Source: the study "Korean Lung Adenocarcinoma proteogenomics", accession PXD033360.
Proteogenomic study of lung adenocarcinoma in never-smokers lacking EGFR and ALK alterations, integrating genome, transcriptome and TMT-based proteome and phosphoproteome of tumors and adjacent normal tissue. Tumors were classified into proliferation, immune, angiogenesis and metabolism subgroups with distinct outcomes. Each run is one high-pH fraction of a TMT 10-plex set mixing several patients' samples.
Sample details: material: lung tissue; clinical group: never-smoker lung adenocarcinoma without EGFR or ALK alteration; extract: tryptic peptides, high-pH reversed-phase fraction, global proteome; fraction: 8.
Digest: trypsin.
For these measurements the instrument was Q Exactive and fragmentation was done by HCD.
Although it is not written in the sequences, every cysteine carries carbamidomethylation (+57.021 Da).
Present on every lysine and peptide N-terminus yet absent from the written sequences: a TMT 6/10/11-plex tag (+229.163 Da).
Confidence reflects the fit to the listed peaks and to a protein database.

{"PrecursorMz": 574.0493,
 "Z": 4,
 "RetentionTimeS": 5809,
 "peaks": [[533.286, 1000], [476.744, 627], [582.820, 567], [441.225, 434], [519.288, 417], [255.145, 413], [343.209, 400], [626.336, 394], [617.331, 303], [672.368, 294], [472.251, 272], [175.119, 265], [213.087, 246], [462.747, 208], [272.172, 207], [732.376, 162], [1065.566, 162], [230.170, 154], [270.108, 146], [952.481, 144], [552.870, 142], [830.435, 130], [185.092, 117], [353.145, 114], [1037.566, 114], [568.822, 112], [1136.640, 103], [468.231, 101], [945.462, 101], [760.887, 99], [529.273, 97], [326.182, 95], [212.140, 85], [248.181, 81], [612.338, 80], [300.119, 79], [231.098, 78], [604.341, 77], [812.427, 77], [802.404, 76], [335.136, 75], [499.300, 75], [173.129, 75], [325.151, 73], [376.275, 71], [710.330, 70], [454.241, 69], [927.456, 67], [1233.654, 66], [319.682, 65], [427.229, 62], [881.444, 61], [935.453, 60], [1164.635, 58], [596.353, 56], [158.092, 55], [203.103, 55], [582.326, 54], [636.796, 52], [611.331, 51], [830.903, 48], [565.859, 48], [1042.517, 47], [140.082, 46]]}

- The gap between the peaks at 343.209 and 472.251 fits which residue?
  The gap comes to 129.042. The residue that fits is glutamate (E), residue mass 129.043.

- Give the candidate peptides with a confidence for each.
  HRDGGEALVSPDGTVTEAPR [near certain, 99%]

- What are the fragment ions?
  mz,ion
158.092,y1-NH3
175.119,y1
185.092,internal SP
203.103,internal TE-CO
213.087,internal PD
230.170,intact tag
231.098,internal TE
255.145,y2-NH3
270.108,internal PDG
272.172,y2
300.119,internal SPD
319.682,b3(2+)
326.182,y3-NH3
343.209,y3
441.225,b6(2+)
454.241,y4-H2O
468.231,b7-NH3(2+)
472.251,y4
476.744,b7(2+)
533.286,b8(2+)
582.820,b9(2+)
617.331,b10-H2O(2+)
626.336,b10(2+)
672.368,y6
732.376,b12(2+)
760.887,b13(2+)
802.404,b14-H2O(2+)
812.427,y8-H2O
830.435,y8
881.444,b6
927.456,y9-H2O
935.453,b7-NH3
945.462,y9
952.481,b7
1037.566,a8
1042.517,y10
1065.566,b8
1136.640,a9
1164.635,b9
1233.654,b10-H2O

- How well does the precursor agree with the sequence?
  The m/z should be 574.0488 in theory, so the error is +0.9 ppm.